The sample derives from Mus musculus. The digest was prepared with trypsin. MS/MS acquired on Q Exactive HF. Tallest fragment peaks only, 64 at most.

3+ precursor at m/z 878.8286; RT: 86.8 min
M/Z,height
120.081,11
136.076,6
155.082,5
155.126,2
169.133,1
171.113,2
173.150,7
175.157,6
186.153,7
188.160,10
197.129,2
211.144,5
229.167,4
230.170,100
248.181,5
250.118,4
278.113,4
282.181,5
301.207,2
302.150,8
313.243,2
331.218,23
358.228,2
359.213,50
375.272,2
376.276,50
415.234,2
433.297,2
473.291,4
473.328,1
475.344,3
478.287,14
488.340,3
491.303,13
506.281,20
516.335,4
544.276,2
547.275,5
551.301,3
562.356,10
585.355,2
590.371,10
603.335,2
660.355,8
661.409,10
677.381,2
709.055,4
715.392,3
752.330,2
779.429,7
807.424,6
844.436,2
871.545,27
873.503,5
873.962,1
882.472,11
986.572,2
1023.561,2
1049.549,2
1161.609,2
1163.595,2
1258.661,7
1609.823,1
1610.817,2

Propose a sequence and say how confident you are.
(tmt)-EFPGFLENQK(tmt)DPLAVDK(tmt) (secure, 99%)

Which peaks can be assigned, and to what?
cleaved tag at 230.170, y1 at 376.276, b1 at 359.213, y6 at 871.545, a1 at 331.218, b2 at 506.281, a2 at 478.287, y2 at 491.303, immonium F at 120.081, b11(2+) at 882.472, y4 at 661.409, y3 at 590.371, b4 at 660.355, int FPG at 302.150, a5 at 779.429, b5 at 807.424, int PG at 155.082, int PLA at 282.181, int PL at 211.144, y2-H2O at 473.291, int NQK(tmt)D at 715.392, int PGFLE at 544.276, b7 at 1049.549, b3 at 603.335, y7 at 986.572, b8 at 1163.595, int AV at 171.113, int PGFL at 415.234, b11-NH3(2+) at 873.962